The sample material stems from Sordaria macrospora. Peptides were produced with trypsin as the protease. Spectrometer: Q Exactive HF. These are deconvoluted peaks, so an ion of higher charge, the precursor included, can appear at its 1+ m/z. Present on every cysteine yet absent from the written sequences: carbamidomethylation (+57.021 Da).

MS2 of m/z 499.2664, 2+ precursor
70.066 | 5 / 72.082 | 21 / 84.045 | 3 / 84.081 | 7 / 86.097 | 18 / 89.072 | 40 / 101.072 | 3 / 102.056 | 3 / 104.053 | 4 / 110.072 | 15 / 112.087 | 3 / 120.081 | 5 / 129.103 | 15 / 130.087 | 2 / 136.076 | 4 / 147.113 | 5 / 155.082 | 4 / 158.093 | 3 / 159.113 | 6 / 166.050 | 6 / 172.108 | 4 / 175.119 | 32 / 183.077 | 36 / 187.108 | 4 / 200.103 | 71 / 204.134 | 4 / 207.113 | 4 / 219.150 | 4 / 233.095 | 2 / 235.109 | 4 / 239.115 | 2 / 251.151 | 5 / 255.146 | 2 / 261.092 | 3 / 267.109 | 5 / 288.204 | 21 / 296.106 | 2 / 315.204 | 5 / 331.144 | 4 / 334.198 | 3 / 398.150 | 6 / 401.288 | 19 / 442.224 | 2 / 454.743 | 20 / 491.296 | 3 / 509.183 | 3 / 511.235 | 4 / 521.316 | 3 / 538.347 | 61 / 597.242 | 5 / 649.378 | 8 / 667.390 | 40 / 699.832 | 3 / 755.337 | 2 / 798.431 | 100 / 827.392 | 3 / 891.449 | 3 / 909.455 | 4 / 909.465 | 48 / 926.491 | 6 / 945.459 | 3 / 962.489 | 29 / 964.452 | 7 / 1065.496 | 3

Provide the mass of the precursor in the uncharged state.
996.518 Da, found by subtracting 1.00728 from the m/z and multiplying the difference by 2.

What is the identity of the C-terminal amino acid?
R = arginine.

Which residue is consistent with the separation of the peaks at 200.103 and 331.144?
The match is methionine (M): gap 131.041, residue mass 131.040.

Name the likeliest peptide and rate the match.
AQMEHILR (prob. 0.99)

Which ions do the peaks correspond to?
imm(E-H2O) (84.045); imm(L/I) (86.097); imm(Q) (101.072); imm(E) (102.056); imm(M) (104.053); imm(H) (110.072); imm(R-NH3) (112.087); y1-NH3 (158.093); a2 (172.108); y1 (175.119); b2-NH3 (183.077); b2 (200.103); int. ME-CO (233.095); int. EH-CO (239.115); int. HI (251.151); int. ME (261.092); int. EH (267.109); y2 (288.204); b3 (331.144); y5^2 (334.198); int. MEH (398.150); y3 (401.288); y7-H2O^2 (454.743); int. MEHI (511.235); y4-NH3 (521.316); y4 (538.347); b5 (597.242); y5-H2O (649.378); y5 (667.390); y6 (798.431); y7-NH3 (909.465); y7 (926.491)